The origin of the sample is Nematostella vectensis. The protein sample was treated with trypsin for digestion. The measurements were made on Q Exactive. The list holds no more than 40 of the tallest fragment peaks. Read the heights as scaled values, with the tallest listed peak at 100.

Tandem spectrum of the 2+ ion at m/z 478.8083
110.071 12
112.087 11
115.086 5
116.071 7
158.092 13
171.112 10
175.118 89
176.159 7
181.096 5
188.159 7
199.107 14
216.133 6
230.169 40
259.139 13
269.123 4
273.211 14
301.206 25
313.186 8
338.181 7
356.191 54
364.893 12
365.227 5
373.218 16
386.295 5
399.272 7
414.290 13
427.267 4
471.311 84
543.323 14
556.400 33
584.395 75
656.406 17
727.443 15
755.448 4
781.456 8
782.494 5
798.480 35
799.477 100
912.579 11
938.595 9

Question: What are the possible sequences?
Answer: {"(+229.16)-ALGIPTR": "98%"}

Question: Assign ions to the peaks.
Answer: 175.118 y1 +R; 373.218 y3 +PT; 543.323 y5 +GI; 656.406 y6 +L; 301.206 b1 +(+229.16)-A; 414.290 b2 +L; 471.311 b3 +G; 584.395 b4 +I; 782.494 b6 +PT; 158.092 y1-NH3; 259.139 y2-NH3; 356.191 y3-NH3; 273.211 a1; 386.295 a2; 556.400 a4; 171.112 internal LG; 181.096 internal PT-H2O; 199.107 internal PT; 112.087 imm. R-NH3; 230.169 tag ion

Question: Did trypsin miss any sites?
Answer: Zero missed sites.

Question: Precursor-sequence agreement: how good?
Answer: The mass error is +0.3 ppm, as the calculated m/z is 478.8082.

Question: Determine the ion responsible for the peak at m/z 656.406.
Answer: m/z 656.406 represents y6, namely the last 6 residues (LGIPTR), charge 1+.

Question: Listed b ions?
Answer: b1, b2, b3, b4 and b6.